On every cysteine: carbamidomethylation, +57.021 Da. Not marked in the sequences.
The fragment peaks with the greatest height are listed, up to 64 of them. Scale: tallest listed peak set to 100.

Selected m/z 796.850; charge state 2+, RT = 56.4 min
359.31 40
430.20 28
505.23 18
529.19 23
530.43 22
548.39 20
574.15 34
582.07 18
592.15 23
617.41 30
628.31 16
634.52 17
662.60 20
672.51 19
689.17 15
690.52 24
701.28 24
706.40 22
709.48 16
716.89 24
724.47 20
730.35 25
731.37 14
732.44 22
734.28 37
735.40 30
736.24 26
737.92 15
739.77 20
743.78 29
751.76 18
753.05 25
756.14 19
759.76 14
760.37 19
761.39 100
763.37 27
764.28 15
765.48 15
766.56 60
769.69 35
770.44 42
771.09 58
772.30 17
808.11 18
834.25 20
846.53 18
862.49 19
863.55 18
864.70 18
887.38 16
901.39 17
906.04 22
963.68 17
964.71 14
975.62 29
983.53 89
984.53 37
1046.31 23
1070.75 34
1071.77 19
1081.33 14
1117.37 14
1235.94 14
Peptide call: EM[+15.9949]DMSPEEVVASPR (low); else EMDM[+15.9949]SPEEVVASPR (low)
Source protein: E3 ubiquitin-protein ligase TRIM32 (TRIM32, Q13049); Precursor neutral mass: 1591.685 Da
Annotation (best match): y3 359.31; y4 430.20; y5 529.19; y6 628.31; y9 983.53; y10 1070.75; y13 2+ 732.44; b4-H2O 505.23; b5-H2O 592.15; b6-H2O 689.17; y9 iso1 984.53; y10 iso1 1071.77

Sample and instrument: Sampled organism(s): Homo sapiens. Conditions of this sample: strain: 38HK (HPV38 E6/E7-transformed keratinocytes); material: nuclear protein extract; extract: tandem affinity purification (IgG then calmodulin). Protease for the digest: trypsin. How were the spectra acquired? On LTQ Orbitrap Elite, using CID. Fragment m/z values are accurate only to about 0.5.